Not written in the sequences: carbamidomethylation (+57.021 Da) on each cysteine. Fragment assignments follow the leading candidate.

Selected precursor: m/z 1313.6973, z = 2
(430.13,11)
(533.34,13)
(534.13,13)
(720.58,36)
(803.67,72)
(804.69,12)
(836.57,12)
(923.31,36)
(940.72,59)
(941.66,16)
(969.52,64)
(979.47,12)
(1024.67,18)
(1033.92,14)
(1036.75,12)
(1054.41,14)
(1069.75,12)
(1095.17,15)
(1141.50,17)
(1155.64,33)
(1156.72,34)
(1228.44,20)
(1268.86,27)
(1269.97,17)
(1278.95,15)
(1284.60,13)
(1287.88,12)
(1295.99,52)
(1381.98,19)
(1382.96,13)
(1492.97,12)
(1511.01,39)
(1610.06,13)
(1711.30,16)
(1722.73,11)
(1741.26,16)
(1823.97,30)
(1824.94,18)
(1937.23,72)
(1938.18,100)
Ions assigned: [(803.67, "y7"), (940.72, "y8"), (1155.64, "y10"), (1268.86, "y11"), (1381.98, "y12"), (1511.01, "y13"), (1610.06, "y14"), (1711.30, "y15"), (1937.23, "y17"), (969.52, "y17^2"), (1033.92, "y18^2"), (1823.97, "b16"), (1492.97, "y13-H2O"), (1024.67, "y18-H2O^2"), (533.34, "a5"), (804.69, "y7 isotope"), (941.66, "y8 isotope"), (1269.97, "y11 isotope"), (1382.96, "y12 isotope"), (1824.94, "b16 isotope"), (1938.18, "y17 isotope")]
Leading candidate: TNMTIEPETVEILSQHPYIVALK
Estimated confidence: almost certain, 99%
Chemical formula: C118H192N28O37S
Theoretical neutral mass: 2625.3724 Da
Bond coverage: 10 of 22

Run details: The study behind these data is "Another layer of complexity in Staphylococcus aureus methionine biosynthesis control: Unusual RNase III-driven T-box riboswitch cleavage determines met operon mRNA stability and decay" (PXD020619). Taxon: Staphylococcus aureus subsp. aureus str. Newman. Protease used: trypsin. Note that fragmentation was by CID. Fragment tolerance: 0.5 m/z.